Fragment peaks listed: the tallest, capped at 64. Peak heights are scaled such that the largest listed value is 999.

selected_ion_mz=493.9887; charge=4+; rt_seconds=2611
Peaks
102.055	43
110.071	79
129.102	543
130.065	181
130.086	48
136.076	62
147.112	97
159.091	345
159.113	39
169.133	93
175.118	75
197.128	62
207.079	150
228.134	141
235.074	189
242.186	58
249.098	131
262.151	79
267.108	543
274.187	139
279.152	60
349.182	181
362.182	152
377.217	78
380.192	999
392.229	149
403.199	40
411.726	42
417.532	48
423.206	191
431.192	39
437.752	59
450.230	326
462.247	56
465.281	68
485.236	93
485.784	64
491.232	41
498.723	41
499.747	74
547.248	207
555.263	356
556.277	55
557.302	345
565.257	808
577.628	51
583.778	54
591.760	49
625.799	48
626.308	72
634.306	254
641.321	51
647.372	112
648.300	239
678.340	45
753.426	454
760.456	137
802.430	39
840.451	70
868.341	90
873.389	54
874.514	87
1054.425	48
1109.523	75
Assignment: IKDAETGHEQWIDTSSR
Probability correct: 99%
Alternative assignments: none close
Modified residues: none
Formula: C83H129N25O31
Theoretical neutral mass: 1971.9286 Da
Mass error: -1.5 ppm
Backbone bonds with an ion: 10 of 16
Source protein: DUF58 domain-containing protein (DW712_12770, A0A139KQL0)
Residues: 224-240
Protein's organism: Bacteroides intestinalis
Residues whose order the peaks leave open: I1-K2, D3-E5, T6-E9
Fragment assignments: 102.06 (imm. E), 110.07 (imm. H), 159.09 (imm. W), 175.12 (y(1)), 242.19 (b(2)), 262.15 (y(2)), 279.15 (b(5)++), 349.18 (y(3)), 450.23 (y(4)), 491.23 (b(9)++), 547.25 (y(5)-H2O), 555.26 (b(10)++), 565.26 (y(5)), 641.32 (b(6)-NH3), 648.30 (b(11)++), 678.34 (y(6)), 1109.52 (b(10))
Another precursor seems to contribute: M[Oxidation]SPVPADVR [z=2] - 235.07 (b(2)), 274.19 (y(2)), 431.19 (b(4)), 557.30 (y(5)), 753.43 (y(7)), 840.45 (y(8))

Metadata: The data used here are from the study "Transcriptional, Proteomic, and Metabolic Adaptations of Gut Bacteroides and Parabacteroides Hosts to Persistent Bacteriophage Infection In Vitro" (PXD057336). Cleaved with trypsin. Fragmentation was carried out by HCD, with Orbitrap Exploris 480 as the instrument.